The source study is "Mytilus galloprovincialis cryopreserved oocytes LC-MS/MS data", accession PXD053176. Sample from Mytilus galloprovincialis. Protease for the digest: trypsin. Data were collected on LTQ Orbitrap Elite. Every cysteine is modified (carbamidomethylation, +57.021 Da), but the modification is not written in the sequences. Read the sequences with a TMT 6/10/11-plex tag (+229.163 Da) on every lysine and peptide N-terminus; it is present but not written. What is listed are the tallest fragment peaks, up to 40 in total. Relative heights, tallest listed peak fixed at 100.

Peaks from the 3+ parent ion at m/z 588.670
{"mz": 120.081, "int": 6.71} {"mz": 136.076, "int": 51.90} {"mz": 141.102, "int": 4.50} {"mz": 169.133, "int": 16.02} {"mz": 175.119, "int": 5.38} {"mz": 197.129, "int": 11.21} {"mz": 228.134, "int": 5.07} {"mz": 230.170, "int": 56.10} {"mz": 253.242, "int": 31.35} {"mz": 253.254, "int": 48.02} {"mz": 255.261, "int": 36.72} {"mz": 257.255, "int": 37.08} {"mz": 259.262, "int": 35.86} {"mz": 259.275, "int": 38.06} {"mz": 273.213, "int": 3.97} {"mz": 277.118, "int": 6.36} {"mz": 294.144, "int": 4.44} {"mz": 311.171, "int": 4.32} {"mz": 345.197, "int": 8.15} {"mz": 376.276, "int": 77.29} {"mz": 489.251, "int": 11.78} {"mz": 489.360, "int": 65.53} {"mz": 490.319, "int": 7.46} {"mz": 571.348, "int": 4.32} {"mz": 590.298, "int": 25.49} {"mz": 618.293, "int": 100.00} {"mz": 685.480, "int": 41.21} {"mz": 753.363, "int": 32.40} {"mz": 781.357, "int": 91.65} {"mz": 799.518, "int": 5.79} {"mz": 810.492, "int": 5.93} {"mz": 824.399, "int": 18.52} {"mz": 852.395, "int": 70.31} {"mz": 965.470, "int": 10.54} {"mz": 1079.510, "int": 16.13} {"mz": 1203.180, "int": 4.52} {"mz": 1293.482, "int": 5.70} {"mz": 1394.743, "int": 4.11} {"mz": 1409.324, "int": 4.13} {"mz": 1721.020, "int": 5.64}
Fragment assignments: y1 = 376.276, y2 = 489.360, y4 = 685.480, y5 = 799.518, b1 = 345.197, b3 = 489.251, b4 = 618.293, b5 = 781.357, b6 = 852.395, b7 = 965.470, a4 = 590.298, a5 = 753.363, a6 = 824.399, internal-PV-CO = 169.133, internal-PV = 197.129, internal-IN = 228.134, internal-NPV = 311.171, imm. Y = 136.076, intact tag = 230.170
First choice: DGSEYAINPVIK
Confidence in the match: very strong, 99%
Mods: only the fixed ones; Chemical formula: C74[13C]8H132N16[15N]2O24; Calculated mass: 1762.9871 Da; Intensity explained: 69%; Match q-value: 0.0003; Protein's organism: Mytilus galloprovincialis; Stretches of unproven order: G2-S3, P9-V10